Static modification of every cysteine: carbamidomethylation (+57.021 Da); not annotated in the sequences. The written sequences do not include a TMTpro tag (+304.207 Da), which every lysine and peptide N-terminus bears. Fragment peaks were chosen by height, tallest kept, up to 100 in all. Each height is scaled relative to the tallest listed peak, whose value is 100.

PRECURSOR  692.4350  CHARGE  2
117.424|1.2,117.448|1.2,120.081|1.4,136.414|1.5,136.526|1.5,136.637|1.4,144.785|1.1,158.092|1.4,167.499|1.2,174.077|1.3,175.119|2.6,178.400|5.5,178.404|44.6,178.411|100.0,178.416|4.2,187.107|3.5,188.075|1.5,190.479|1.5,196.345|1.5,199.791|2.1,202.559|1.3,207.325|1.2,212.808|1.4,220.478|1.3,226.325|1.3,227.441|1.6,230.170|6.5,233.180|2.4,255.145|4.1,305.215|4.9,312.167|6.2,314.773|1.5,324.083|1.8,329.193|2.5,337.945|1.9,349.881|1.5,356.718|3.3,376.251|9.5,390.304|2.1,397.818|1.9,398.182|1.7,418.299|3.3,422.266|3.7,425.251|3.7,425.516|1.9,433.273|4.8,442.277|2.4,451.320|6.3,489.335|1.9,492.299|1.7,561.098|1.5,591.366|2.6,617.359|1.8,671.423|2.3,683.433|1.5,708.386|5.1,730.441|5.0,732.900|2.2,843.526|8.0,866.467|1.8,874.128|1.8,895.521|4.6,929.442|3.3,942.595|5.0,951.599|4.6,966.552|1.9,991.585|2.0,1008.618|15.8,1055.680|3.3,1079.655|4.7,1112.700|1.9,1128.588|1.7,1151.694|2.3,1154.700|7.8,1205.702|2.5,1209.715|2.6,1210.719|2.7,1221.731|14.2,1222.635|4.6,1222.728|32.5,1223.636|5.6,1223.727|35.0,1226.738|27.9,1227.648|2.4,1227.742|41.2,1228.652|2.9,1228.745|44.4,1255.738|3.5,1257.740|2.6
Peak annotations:
| m/z | ion |
|---|---|
| 175.119 | y1 +R |
| 329.193 | y3 +GP |
| 442.277 | y4 +L |
| 951.599 | y9 |
| 1008.618 | y10 +G |
| 376.251 | b1 +A |
| 433.273 | b2 +G |
| 617.359 | b4 +PS |
| 730.441 | b5 +L |
| 843.526 | b6 +L |
| 942.595 | b7 +V |
| 1055.680 | b8 +L |
| 1112.700 | b9 +G |
| 158.092 | y1-NH3 |
| 255.145 | y2-NH3 |
| 312.167 | y3-NH3 |
| 425.251 | y4-NH3 |
| 991.585 | y10-NH3 |
| 683.433 | prec-H2O^2+ |
| 305.215 | whole tag |
Sequence: AGPSLLVLGPR
Confidence: 90%
Mods: only the fixed ones
Chemical formula: C57[13C]7H111N15[15N]2O16
Intensity explained: 16%
Protein: Unconventional myosin-XVIIIa (MYO18A, Q92614)
Taxon: Homo sapiens
Precursor neutral mass: 1382.855 Da

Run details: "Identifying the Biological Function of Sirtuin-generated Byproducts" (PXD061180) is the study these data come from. Sample species: Homo sapiens. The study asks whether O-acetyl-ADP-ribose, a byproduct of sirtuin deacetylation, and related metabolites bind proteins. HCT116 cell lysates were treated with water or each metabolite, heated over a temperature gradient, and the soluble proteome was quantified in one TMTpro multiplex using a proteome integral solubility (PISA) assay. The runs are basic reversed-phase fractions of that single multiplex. Protease for the digest: trypsin. The instrument was Orbitrap Fusion Lumos, and the fragmentation method was HCD.